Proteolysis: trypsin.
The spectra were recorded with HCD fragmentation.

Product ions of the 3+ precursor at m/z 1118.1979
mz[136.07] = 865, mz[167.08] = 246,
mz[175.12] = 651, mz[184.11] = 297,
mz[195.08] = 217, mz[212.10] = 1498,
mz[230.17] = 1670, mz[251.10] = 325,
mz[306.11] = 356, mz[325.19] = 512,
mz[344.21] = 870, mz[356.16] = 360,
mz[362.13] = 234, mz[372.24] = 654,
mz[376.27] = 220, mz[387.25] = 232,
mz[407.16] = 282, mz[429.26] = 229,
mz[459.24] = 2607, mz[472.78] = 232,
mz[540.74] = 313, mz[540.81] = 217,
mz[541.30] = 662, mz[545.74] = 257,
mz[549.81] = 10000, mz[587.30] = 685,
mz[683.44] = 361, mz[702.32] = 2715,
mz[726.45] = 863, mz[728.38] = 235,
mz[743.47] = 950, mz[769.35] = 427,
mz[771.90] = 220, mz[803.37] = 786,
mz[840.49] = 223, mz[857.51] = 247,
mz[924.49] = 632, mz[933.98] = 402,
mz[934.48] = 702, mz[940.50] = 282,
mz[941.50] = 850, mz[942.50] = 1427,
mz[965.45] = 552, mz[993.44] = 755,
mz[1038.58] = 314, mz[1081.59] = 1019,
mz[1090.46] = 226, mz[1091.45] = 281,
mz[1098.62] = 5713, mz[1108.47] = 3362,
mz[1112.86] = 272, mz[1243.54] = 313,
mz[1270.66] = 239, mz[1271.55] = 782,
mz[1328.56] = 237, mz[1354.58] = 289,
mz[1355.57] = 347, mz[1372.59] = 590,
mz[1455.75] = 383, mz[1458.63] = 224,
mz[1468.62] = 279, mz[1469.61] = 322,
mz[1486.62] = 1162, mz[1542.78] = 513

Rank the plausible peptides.
[+229.1629]-NDQDTW[+3.9949]DYTNPNLSGQGDPGSNPNK[+229.1629]R
Match confidence: high

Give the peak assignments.
136.07 Imm-Y
175.12 y1+
184.11 int. NP-CO
212.10 int. NP
230.17 tag ion
306.11 int. W[+3.9949]D
325.19 int. PNL
344.21 b1+
356.16 int. PGSN
372.24 y4++
407.16 int. DTW[+3.9949]
429.26 y5++
459.24 b2+
472.78 y6++
540.81 y8-H2O++
541.30 y8-NH3++
549.81 y8++
587.30 b3+
702.32 b4+
726.45 y4-NH3+
728.38 y12++
743.47 y4+
771.90 y13++
803.37 b5+
840.49 y5-NH3+
857.51 y5+
933.98 y16++
934.48 y16++ isotope
965.45 a6+
993.44 b6+
1081.59 y8-NH3+
1090.46 b7-H2O+
1091.45 b7-NH3+
1098.62 y8+
1108.47 b7+
1243.54 a8+
1270.66 y10+
1271.55 b8+
1354.58 b9-H2O+
1355.57 b9-H2O+ isotope
1372.59 b9+
1455.75 y12+
1458.63 a10+
1468.62 b10-H2O+
1469.61 b10-NH3+
1486.62 b10+
1542.78 y13+

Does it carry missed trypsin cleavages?
1, after K25.